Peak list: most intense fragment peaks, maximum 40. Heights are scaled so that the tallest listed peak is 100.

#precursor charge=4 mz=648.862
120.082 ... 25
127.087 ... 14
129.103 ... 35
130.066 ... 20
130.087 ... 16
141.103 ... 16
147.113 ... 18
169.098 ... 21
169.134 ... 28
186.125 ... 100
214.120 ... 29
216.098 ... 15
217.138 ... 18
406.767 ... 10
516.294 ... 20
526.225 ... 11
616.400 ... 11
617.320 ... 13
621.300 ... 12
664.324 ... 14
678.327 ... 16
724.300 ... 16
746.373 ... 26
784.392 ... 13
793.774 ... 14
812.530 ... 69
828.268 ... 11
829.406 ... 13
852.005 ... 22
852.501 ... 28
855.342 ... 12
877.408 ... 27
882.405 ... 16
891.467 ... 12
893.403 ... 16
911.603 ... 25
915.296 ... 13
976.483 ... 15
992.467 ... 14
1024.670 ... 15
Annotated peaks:
* 147.113 = y1
* 616.400 = y6
* 812.530 = y8
* 406.767 = y8²⁺
* 911.603 = y9
* 1024.670 = y10
* 852.005 = y16²⁺
* 793.774 = y22³⁺
* 214.120 = b2
* 129.103 = y1-H2O
* 130.087 = y1-NH3
* 186.125 = a2
* 216.098 = internal-NT
* 120.082 = Imm-F
* 852.501 = y16²⁺ M+1
Hits:
1) NVNTEGFKPNTQTHLVPVLATAIK, 90%
Calculated monoisotopic mass: 2591.4071 Da; Intensity explained: 51%; Backbone bonds with an ion: 7 of 23; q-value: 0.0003; Observed mass: 2591.419 Da; Residues whose order the peaks leave open: N1-V2, N3-K8, P9-H14, P17-V18, L19-I23

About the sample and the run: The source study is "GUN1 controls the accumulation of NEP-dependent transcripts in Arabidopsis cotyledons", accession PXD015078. Biological source: Arabidopsis thaliana. The sample: strain: Col-0; genotype: wild type; material: seedlings (cotyledons); treatment: none (no lincomycin); time: 6 days after sowing; extract: soluble protein fraction. The proteins underwent trypsin digestion. Instrument for these spectra: Q Exactive.